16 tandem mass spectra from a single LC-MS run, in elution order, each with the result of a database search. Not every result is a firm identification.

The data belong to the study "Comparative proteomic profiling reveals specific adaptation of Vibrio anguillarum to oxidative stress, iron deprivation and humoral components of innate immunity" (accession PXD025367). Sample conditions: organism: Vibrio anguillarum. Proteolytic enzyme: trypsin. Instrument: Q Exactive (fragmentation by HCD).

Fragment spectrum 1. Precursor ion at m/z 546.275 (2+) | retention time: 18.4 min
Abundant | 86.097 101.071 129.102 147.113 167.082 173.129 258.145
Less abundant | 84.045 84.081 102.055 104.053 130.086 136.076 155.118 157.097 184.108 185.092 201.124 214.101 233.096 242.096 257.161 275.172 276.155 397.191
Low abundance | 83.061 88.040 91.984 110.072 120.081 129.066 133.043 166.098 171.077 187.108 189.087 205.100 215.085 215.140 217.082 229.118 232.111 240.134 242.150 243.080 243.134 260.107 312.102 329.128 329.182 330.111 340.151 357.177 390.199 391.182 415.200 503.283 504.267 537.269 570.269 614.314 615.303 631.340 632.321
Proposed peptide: QMSIQ[Deamidated]LDQK
Assignment confidence: moderate, 75%
Runners-up: QMSIQLDQ[Deamidated]K [very low, 15%]
Same sequence; the site is what is uncertain.
Neutral mass: 1090.535 Da
Annotation for the first candidate:
  86.097 Imm-L/I
  129.102 y1-H2O
  258.145 y2-NH3
  147.113 y1
  101.071 a1
  84.081 Imm-K-NH3
  84.045 Imm-Q-NH3
  275.172 y2
  130.086 y1-NH3
  257.161 y2-H2O
  104.053 Imm-M
  242.096 b2-H2O
  232.111 a2
  330.111 b3-NH3
  503.283 y4
  390.199 y3
  632.321 y5
  243.080 b2-NH3
  329.128 b3-H2O
  357.177 int LDQ
  88.040 Imm-D
  614.314 y5-H2O
  615.303 y5-NH3
  537.269 p-H2O^2+
  260.107 b2

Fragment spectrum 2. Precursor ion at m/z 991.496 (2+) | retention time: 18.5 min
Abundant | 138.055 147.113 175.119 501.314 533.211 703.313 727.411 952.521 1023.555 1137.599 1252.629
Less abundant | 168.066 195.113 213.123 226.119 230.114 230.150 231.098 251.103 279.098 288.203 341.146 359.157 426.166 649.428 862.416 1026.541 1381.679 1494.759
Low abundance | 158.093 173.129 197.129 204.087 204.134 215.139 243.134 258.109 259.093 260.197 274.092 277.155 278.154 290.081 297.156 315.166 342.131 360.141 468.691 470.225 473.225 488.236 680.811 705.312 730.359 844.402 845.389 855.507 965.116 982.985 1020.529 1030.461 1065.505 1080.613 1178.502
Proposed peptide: KTQ[Deamidated]ELEDNAPQPENVLR
Assignment confidence: high, 95%
Neutral mass: 1980.977 Da | Residues the ladder does not order: K1-T2, Q3-E4, P10-Q11, P12-E13, N14-V15
Annotation:
  952.521 y8
  727.411 y6
  175.119 y1
  1137.599 y10
  501.314 y4
  1252.629 y11
  1023.555 y9
  1381.679 y12
  288.203 y2
  226.119 int PQ
  213.123 b2-NH3
  230.150 b2
  341.146 int PEN
  1494.759 y13
  231.098 int TQ[Deamidated]
  243.134 int EL
  1030.461 b9
  259.093 int Q[Deamidated]E
  982.985 p-NH3^2+
  297.156 int APQ
  360.141 int TQ[Deamidated]E
  845.389 b7
  730.359 b6
  342.131 int TQ[Deamidated]E-H2O
  470.225 b4-H2O
  488.236 b4
  215.139 int EL-CO
  473.225 int TQ[Deamidated]EL
  158.093 y1-NH3

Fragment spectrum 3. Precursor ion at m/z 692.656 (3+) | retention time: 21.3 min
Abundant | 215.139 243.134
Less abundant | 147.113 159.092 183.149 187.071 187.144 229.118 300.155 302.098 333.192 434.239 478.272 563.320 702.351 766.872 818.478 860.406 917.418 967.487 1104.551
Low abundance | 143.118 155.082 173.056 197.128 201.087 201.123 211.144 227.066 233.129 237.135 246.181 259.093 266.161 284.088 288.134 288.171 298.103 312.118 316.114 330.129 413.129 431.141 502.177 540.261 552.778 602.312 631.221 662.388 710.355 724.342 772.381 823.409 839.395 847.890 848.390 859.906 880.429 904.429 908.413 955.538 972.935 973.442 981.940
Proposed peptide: LQ[Deamidated]DGEEAEVHKEFETWK
Assignment confidence: very high, 99%
Neutral mass: 2074.946 Da | Residues the ladder does not order: G4-E5, A7-E8, F13-E14
Annotation:
  215.139 a2
  243.134 b2
  147.113 y1
  333.192 y2
  917.418 y15^2+
  187.071 int GE
  434.239 y3
  159.092 Imm-W
  1104.551 y8
  300.155 int AEV
  860.406 y14^2+ M+1
  302.098 int Q[Deamidated]DG
  967.487 y7
  229.118 int EV
  766.872 y12^2+
  702.351 y11^2+
  839.395 y6
  859.906 y14^2+
  266.161 int HK
  330.129 int EEA
  431.141 int Q[Deamidated]DGE
  710.355 y5
  201.087 int EA
  259.093 int EE
  552.778 y8^2+
  316.114 int GEE
  973.442 y16-H2O^2+ M+1
  173.056 int DG
  312.118 int EEA-H2O
  201.123 int EV-CO
  298.103 int GEE-H2O
  981.940 y16^2+
  972.935 y16-H2O^2+
  602.312 y9^2+
  908.413 y15-H2O^2+
  288.134 int TW
  237.135 int VH

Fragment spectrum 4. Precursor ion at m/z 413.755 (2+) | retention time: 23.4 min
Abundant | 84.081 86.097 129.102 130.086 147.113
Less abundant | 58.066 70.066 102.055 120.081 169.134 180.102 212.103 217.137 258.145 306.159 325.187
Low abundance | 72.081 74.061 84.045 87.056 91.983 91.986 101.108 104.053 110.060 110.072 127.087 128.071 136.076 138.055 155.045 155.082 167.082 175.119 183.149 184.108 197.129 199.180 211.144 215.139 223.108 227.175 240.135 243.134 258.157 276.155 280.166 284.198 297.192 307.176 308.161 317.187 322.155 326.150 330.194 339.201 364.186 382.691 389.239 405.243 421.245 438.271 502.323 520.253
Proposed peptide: [Carbamyl]-LPALLEK
Assignment confidence: low, 45%
Runners-up: [Carbamyl]-LPAIIEK [low, 45%]
The I/L forms fit the peaks equally well.
Neutral mass: 825.495 Da
Annotation for the first candidate:
  86.097 Imm-L/I
  84.081 Imm-K-NH3
  129.102 a1
  147.113 y1
  130.086 y1-NH3
  325.187 b3
  102.055 Imm-E
  70.066 Imm-P
  258.145 y2-H2O
  297.192 a3
  438.271 b4
  84.045 Imm-E-H2O
  276.155 y2
  227.175 int LL
  389.239 y3
  405.243 p-NH3^2+
  502.323 y4
  199.180 int LL-CO
  215.139 int LE-CO
  101.108 Imm-K
  307.176 b3-H2O
  243.134 int LE

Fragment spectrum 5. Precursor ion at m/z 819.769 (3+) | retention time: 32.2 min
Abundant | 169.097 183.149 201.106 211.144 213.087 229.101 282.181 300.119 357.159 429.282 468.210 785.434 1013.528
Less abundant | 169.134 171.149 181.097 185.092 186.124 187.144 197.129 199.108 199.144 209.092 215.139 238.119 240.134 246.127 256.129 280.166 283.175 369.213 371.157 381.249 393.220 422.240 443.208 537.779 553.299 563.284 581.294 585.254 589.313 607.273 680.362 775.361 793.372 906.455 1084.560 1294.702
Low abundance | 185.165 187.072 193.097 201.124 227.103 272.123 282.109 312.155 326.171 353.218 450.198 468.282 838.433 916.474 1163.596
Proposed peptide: EPVPDSPAIVSAPLAPMPVC[Carbamidomethyl]PGKK
Assignment confidence: high, 90%
Neutral mass: 2456.285 Da | Residues the ladder does not order: E1-P2, P4-A8, V10-A12, P13-L14, P18-V19, P21-K24
Annotation:
  282.181 int PAI
  429.282 y4
  785.434 y7
  1013.528 y9
  300.119 int PDS
  468.210 int PDSPA
  357.159 int PVC[Carbamidomethyl]
  209.092 b2-H2O
  1294.702 y12
  283.175 int PGK
  793.372 b8
  581.294 int PDSPAI
  607.273 b6-H2O
  589.313 y5
  906.455 b9
  256.129 int SPA
  381.249 int PAIV
  1084.560 y10
  443.208 int C[Carbamidomethyl]PGK
  199.108 a2
  585.254 int PMPVC[Carbamidomethyl]
  371.157 int DSPA
  775.361 b8-H2O
  369.213 int SPAI
  393.220 y7^2+
  238.119 int SPA-H2O
  282.109 int PDS-H2O
  1163.596 b12
  916.474 y8
  468.282 int PAIVS
  353.218 int APLA
  326.171 b3
  227.103 b2
  312.155 int VPD

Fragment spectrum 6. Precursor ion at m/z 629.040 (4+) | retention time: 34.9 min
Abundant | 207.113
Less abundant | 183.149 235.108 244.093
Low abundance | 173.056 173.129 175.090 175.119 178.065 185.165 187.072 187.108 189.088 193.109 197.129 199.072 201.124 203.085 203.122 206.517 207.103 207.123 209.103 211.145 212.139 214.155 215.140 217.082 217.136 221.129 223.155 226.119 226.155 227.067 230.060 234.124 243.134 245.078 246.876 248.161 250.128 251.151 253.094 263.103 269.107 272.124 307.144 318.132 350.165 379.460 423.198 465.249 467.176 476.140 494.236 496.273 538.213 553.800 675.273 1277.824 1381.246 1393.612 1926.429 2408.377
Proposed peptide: SFDQLHMVSETVHDVLHAC[Carbamidomethyl]C[Carbamidomethyl]K
Assignment confidence: high, 90%
Neutral mass: 2512.131 Da | Residues the ladder does not order: S1-F2, D3-L16, C20-K21
Annotation:
  207.113 a2
  244.093 int DQ
  235.108 b2
  538.213 y4
  253.094 int HD
  467.176 y3
  307.144 y2
  269.107 int HM
  173.129 int TV-CO
  201.124 int TV
  251.151 int LH
  675.273 y5
  494.236 int DQLH
  187.108 int VS
  263.103 int FD
  318.132 int SET
  189.088 int SE-CO
  465.249 int HDVL
  217.082 int SE
  199.072 int SE-H2O
  209.103 int HA
  223.155 int LH-CO

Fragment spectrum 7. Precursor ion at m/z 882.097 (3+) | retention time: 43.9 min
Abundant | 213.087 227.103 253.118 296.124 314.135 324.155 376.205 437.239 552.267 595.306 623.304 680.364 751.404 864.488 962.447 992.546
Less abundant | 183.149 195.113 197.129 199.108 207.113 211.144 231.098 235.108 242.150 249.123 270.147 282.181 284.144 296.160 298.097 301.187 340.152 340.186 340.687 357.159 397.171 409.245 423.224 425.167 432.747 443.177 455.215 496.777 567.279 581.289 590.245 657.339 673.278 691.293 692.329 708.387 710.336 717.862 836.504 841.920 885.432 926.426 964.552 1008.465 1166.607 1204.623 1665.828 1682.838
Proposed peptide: RHC[Carbamidomethyl]ILAIQPDTEFTPPELDASSF
Assignment confidence: high, 90%
Neutral mass: 2643.269 Da | Residues the ladder does not order: R1-I4, P9-D10, T11-E12, F13-T14, P15-A20, S22-F23
Annotation:
  552.267 int PPELD
  992.546 b8
  324.155 int PPE
  253.118 y2
  864.488 b7
  751.404 b6
  376.205 b6^2+
  314.135 int PDT
  962.447 y9
  623.304 int PPELDA
  296.124 int PDT-H2O
  680.364 b5
  437.239 int PPEL
  443.177 int PDTE
  340.687 b5^2+
  455.215 int PELD
  717.862 b12^2+
  567.279 b4
  964.552 a8
  496.777 b8^2+
  340.186 int PEL
  590.245 int PDTEF
  296.160 int TPP
  1682.838 b14
  235.108 y2-H2O
  691.293 int PDTEFT
  1204.623 b10
  432.747 b7^2+
  284.144 b4^2+
  340.152 y3
  841.920 b14^2+

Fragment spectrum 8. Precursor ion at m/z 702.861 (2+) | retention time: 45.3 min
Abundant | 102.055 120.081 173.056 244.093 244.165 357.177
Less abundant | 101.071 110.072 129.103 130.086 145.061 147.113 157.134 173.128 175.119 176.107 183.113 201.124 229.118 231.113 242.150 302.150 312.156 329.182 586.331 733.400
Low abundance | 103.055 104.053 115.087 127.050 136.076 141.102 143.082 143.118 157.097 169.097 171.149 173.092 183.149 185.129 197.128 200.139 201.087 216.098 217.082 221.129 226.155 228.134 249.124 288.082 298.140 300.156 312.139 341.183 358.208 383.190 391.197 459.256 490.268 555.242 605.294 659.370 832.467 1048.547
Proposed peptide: [Carbamyl]-EAIDTVFPSNIR
Assignment confidence: high, 90%
Neutral mass: 1403.707 Da | Residues the ladder does not order: D4-T5, P8-I11
Annotation:
  244.093 b2
  173.056 b1
  120.081 Imm-F
  357.177 b3
  102.055 Imm-E
  201.124 int TV
  175.119 y1
  145.061 a1
  586.331 y5
  733.400 y6
  229.118 int ID
  157.134 int AI-CO
  183.113 int TV-H2O
  329.182 a3
  173.128 int TV-CO
  185.129 int AI
  555.242 b5-H2O
  217.082 int DT
  228.134 int NI
  832.467 y7
  1048.547 y9
  216.098 a2
  300.156 int AID
  200.139 int NI-CO

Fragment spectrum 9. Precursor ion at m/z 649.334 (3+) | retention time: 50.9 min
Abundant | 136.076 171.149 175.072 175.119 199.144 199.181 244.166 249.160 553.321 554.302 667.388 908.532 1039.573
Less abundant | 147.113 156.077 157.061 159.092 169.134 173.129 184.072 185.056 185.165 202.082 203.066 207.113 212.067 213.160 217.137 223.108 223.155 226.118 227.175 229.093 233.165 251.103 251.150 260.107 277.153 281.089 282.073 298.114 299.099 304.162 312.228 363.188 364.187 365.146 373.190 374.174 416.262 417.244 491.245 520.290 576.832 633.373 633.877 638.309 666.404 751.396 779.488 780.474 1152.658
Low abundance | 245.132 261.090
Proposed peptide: DSNNSYLIMQILHLQ[Deamidated]R
Assignment confidence: high, 95%
Neutral mass: 1944.980 Da | Residues the ladder does not order: D1-S2, N3-Y6
Annotation:
  136.076 Imm-Y
  175.072 a2
  1039.573 y8
  175.119 y1
  908.532 y7
  667.388 y5
  554.302 y4
  520.290 y8^2+
  780.474 y6
  1152.658 y9
  203.066 b2
  299.099 b3-H2O
  364.187 int SYL
  576.832 y9^2+
  185.056 b2-H2O
  417.244 y3
  373.190 int IMQ
  365.146 int NSY
  633.877 y10^2+ M+1
  633.373 y10^2+
  304.162 y2

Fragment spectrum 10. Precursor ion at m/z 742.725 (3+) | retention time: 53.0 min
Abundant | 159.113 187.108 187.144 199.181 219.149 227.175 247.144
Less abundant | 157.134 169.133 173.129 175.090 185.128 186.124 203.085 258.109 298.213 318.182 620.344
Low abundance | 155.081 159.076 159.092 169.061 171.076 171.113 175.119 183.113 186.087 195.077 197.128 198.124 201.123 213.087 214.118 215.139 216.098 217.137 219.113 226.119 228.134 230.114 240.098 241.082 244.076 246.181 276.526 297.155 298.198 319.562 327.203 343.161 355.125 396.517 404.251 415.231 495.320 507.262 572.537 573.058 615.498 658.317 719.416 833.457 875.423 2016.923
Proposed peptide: VFAMSSTLISVQENVLCSAVK
Assignment confidence: high, 90%
Neutral mass: 2225.153 Da | Residues the ladder does not order: V1-F2, M4-E13, V20-K21
Annotation:
  219.149 a2
  159.113 y3^2+
  247.144 b2
  318.182 b3
  620.344 y6
  404.251 y4
  246.181 y2
  507.262 y5
  833.457 y8
  327.203 int NVL
  719.416 y7
  343.161 int ENV

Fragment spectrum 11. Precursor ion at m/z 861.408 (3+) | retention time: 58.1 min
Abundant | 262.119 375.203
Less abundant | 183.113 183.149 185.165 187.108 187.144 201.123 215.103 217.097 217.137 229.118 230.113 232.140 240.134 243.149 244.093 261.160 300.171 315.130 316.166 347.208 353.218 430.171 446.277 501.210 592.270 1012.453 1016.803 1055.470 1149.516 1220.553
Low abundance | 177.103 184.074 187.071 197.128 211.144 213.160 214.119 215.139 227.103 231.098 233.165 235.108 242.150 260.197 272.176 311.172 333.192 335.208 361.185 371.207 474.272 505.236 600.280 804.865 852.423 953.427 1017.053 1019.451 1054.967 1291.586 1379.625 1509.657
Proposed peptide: GGFLVADQWVMSAAHC[Carbamidomethyl]FLSGSEGR
Assignment confidence: very high, 99%
Neutral mass: 2581.202 Da | Residues the ladder does not order: G1-F3, D7-W9, M11-S12, F17-L18, G20-S21, G23-R24
Annotation:
  262.119 b3
  375.203 b4
  315.130 int ADQ
  347.208 a4
  1149.516 y10
  230.113 int SAA
  1220.553 y11
  1012.453 y9
  1055.470 y19^2+ M+1
  232.140 y2
  592.270 y6
  430.171 int DQW
  501.210 int ADQW
  446.277 a5
  852.423 y8
  804.865 y15^2+
  1509.657 y14
  953.427 y17-NH3^2+
  505.236 y5
  474.272 b5
  1054.967 y19^2+
  1291.586 y12
  1019.451 y18^2+
  361.185 y3

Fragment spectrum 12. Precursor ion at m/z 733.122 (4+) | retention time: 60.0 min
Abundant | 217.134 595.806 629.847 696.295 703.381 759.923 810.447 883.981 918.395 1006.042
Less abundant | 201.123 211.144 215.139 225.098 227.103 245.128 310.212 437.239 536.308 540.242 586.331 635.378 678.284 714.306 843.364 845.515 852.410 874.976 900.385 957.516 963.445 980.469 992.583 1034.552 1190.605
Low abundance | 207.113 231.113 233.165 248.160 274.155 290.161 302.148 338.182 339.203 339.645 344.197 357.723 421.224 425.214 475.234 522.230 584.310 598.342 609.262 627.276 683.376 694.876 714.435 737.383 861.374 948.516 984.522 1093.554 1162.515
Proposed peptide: HSISDSSFGPFFTLFSGLSAEVGNLRR picked at isotope +1
Assignment confidence: very high, 99%
Neutral mass: 2928.459 Da (M+1 peak) | Residues the ladder does not order: H1-S2, G17-E21, V22-R27
Annotation:
  703.381 y13^2+
  810.447 y15^2+
  883.981 y16^2+
  759.923 y14^2+
  217.134 int PF-CO
  629.847 y12^2+
  918.395 b9
  1006.042 y18^2+
  696.295 b7-H2O
  245.128 int PF
  957.516 y17^2+
  225.098 b2
  586.331 y11^2+
  1034.552 y19^2+
  714.306 b7
  540.242 b5
  874.976 y16-H2O^2+
  843.364 b8-H2O
  900.385 b9-H2O
  215.139 int TL
  201.123 int SI
  338.182 b3
  609.262 b6-H2O
  302.148 int FGP
  861.374 b8
  1162.515 b11
  984.522 y9-NH3
  714.435 y6
  598.342 y5-NH3
  627.276 b6
  522.230 b5-H2O
  948.516 y17-H2O^2+
  357.723 y6^2+
  425.214 b4

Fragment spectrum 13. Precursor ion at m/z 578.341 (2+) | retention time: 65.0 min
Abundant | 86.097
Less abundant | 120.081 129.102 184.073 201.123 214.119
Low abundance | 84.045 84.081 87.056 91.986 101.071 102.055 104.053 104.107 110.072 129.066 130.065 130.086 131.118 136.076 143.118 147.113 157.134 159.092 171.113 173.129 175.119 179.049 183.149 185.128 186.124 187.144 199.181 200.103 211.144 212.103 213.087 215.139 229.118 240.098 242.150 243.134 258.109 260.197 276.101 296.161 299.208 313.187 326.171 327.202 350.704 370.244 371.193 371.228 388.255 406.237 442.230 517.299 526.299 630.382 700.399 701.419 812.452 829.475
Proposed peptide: [Carbamyl]-GLLQAIEQLK
Assignment confidence: high, 90%
Neutral mass: 1154.667 Da | Residues the ladder does not order: G1-L2
Annotation:
  86.097 Imm-L/I
  214.119 b2
  129.102 y1-H2O
  147.113 y1
  84.081 Imm-K-NH3
  242.150 int LQ
  701.419 y6
  327.202 b3
  130.086 y1-NH3
  101.071 Imm-Q
  186.124 a2
  84.045 Imm-E-H2O
  260.197 y2
  517.299 y4
  406.237 y7-H2O^2+
  812.452 y7-NH3
  630.382 y5
  829.475 y7
  371.193 int IEQ
  102.055 Imm-E
  157.134 int AI-CO
  258.109 int EQ
  442.230 int QAIE
  371.228 y3-NH3
  370.244 y3-H2O
  215.139 int IE-CO
  313.187 int LQA
  299.208 a3
  526.299 b5
  388.255 y3
  240.098 int EQ-H2O
  185.128 int AI
  200.103 int QA
  243.134 int IE

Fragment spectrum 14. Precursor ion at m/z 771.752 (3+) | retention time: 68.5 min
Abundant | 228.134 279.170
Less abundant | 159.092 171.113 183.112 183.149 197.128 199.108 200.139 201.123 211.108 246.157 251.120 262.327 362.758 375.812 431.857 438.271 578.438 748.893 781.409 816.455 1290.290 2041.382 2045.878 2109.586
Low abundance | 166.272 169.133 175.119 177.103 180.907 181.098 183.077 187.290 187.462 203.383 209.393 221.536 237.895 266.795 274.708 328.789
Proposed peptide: INLNLGPTPIQIHDLTYMFL
Assignment confidence: low, 60%
Neutral mass: 2312.234 Da
Annotation:
  228.134 b2
  279.170 y2
  200.139 a2
  211.108 b2-NH3

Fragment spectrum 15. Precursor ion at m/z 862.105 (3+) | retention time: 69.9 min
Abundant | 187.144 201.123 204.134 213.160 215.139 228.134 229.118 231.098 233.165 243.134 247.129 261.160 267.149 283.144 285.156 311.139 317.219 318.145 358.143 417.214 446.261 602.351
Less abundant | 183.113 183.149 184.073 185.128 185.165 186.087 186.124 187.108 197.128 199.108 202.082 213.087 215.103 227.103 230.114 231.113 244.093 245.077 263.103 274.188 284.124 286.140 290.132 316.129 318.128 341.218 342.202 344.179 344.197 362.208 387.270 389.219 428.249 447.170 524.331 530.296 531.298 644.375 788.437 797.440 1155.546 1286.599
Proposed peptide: IFVQGVMWNINSYDQWGVELGK picked at isotope +1
Assignment confidence: moderate, 80%
Neutral mass: 2583.293 Da (M+1 peak)
Annotation:
  233.165 a2
  261.160 b2
  204.134 y2
  602.351 y6
  446.261 y4
  317.219 y3
  285.156 int VQG
  286.140 int GVE
  342.202 int VEL
  788.437 y7
  187.108 y2-NH3
  428.249 y4-H2O
  186.124 y2-H2O
  644.375 b6

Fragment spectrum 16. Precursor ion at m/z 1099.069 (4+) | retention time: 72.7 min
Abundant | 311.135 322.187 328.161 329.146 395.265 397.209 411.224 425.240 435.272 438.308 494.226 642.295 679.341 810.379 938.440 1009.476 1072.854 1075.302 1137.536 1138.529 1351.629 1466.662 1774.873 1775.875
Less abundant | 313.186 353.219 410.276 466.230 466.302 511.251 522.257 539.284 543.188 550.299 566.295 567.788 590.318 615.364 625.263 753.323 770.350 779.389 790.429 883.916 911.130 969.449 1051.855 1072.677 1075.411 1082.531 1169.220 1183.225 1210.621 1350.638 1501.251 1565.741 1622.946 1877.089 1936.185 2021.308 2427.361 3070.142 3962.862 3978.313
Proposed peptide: LAPLADNMQAQLKPLAENMQAQLKPLVDN[Deamidated]VQAQMEDLFR
Assignment confidence: low, 60%
Runners-up: LAPLADNMQAQLKPLAENMQAQLKPLVDNVQ[Deamidated]AQMEDLFR [very low, 25%]
Same sequence; the site is what is uncertain.
Neutral mass: 4392.247 Da
Annotation for the first candidate:
  397.209 int PLAD
  435.272 y3
  1775.875 y15
  1009.476 y8
  810.379 y6
  328.161 int QAQ
  1351.629 y11
  1137.536 y9
  679.341 y5
  411.224 int PLAE
  395.265 b4
  938.440 y7
  438.308 a5
  322.187 y2
  1466.662 y12
  425.240 int PLVD
  642.295 int PLADNM
  550.299 y4
  313.186 int AQL
  466.302 b5
  410.276 int KPLA
  1565.741 y13
  511.251 int PLADN
  353.219 int APLA